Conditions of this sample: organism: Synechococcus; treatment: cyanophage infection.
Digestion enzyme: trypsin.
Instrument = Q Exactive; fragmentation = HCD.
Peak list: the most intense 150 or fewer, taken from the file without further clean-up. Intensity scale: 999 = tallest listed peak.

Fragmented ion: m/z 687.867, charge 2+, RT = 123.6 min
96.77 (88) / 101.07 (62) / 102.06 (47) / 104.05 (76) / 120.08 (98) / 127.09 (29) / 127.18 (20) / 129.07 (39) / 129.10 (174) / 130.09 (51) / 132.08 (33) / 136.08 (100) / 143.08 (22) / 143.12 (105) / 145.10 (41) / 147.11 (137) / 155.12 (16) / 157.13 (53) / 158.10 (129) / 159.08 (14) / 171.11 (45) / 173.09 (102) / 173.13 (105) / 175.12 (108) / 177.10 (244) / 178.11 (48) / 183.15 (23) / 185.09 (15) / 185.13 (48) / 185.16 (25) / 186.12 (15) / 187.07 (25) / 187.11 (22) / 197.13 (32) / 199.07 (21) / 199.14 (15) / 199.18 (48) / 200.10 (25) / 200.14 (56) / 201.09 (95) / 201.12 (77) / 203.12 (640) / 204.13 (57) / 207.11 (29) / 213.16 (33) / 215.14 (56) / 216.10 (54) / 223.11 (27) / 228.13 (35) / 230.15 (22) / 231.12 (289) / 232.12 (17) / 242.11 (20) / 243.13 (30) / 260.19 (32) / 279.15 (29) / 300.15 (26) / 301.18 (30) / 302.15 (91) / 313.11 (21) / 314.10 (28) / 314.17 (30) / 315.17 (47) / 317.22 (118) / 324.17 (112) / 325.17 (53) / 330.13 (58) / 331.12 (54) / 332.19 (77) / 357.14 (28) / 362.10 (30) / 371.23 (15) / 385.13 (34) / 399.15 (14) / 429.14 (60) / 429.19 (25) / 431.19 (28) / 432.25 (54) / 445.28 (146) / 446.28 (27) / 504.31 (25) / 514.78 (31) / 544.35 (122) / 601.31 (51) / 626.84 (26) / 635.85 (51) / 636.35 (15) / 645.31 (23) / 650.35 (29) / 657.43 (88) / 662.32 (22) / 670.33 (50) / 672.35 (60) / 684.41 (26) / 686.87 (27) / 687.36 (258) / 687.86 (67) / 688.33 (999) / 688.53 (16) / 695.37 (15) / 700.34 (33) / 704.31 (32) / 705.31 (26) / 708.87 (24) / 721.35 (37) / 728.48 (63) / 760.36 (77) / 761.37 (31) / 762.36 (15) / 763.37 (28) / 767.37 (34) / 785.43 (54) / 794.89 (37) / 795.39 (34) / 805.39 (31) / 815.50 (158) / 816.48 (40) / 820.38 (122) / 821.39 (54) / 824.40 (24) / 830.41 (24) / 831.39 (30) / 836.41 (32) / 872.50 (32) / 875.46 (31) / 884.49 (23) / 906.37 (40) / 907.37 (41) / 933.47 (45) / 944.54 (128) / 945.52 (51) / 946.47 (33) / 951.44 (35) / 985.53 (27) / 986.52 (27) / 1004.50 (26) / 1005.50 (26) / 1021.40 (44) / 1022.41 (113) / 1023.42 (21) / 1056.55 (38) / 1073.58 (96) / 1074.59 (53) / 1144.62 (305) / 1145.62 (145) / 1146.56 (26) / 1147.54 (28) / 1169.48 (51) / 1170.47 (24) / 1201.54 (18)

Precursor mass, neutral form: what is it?
That works out to 1373.719 Da: (m/z − 1.00728) × 2.

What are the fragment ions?
147.11 y1+, 204.13 y2+, 332.19 y3+, 445.28 y4+, 544.35 y5+, 657.43 y6+, 815.50 y8+, 944.54 y9+, 1073.58 y10+, 1144.62 y11+, 231.12 b2+, 302.15 b3+, 431.19 b4+, 831.39 b8+, 129.10 y1-H2O+, 130.09 y1-NH3+, 186.12 y2-H2O+, 187.11 y2-NH3+, 315.17 y3-NH3+, 1056.55 y10-NH3+, 203.12 a2+, 300.15 internal VAE, 330.13 internal AEE, 371.23 internal SAIV, 429.19 internal VAEE, 101.07 Imm-Q, 102.06 Imm-E, 104.05 Imm-M, 232.12 b2+ isotope, 446.28 y4+ isotope, 1074.59 y10+ isotope, 1145.62 y11+ isotope

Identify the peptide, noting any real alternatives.
  MVAEESAIVLQGK (0.99)

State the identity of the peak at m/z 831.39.
mz=831.39; ion=b8+; description=the first 8 residues (MVAEESAI), charge 1+